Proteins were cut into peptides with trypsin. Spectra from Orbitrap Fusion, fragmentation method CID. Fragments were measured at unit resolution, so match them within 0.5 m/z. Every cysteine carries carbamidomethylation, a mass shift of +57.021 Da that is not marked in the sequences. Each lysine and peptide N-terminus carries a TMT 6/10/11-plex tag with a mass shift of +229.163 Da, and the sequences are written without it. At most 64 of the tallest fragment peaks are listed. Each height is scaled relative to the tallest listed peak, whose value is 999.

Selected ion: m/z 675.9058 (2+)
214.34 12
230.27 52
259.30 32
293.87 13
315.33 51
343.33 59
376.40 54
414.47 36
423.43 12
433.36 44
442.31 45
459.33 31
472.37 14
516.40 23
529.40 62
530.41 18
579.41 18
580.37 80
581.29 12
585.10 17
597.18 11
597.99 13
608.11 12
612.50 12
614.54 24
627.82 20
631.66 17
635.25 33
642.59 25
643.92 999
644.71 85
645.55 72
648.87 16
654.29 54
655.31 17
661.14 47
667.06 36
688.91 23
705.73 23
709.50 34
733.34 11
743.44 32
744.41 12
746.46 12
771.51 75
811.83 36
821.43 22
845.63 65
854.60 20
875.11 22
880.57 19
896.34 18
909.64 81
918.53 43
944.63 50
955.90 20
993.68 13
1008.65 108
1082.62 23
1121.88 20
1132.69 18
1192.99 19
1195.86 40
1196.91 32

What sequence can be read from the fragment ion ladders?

The neutral mass is 1349.797 Da for the 2+ precursor at m/z 675.9058.

y ions in order from the C-terminus, measured from water plus a proton (19.018):
y1 376.40: +357.38 = K(+229.16)
y2 433.36: +56.96 = G
y3 580.37: +147.01 = a mass that would fit F, or M(+15.99)
y4 709.50: +129.13 = E
y6 909.64: +200.14 = possibly A + E, or L/I + S, or T + V
y7 1008.65: +99.01 = V
Taking the last y ion from MH+ leaves 342.15 = L/I with the terminal +229.16

b ladder, read from the N-terminal end, beginning with a proton (1.007):
b1 343.33: +342.32 = L/I with the terminal +229.16
b2 442.31: +98.98 = V
b3 529.40: +87.09 = S
b4 642.59: +113.19 = L/I
b5 771.51: +128.92 = E
b6 918.53: +147.02 = a mass that would fit F, or M(+15.99)
Last b ion to whole peptide (MH+, less water): 414.26 = possibly G + K(+229.16)

These steps get as far as LVSLE<gap 147.02>GK, leaving the gaps open. L = Leu or Ile.

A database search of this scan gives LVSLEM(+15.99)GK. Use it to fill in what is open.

- M(+15.99): calculated 147.035, observed 147.02
Calculated mass 1349.799 Da; observed 1349.797 Da.

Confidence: secure, 99%
Fragment ions: 315.33 -> a1, 343.33 -> b1, 376.40 -> y1, 414.47 -> a2, 433.36 -> y2, 442.31 -> b2, 529.40 -> b3, 530.41 -> b3 M+1, 580.37 -> y3, 581.29 -> y3 M+1, 614.54 -> a4, 642.59 -> b4, 667.06 -> precursor-H2O++, 709.50 -> y4, 771.51 -> b5, 909.64 -> y6, 918.53 -> b6, 1008.65 -> y7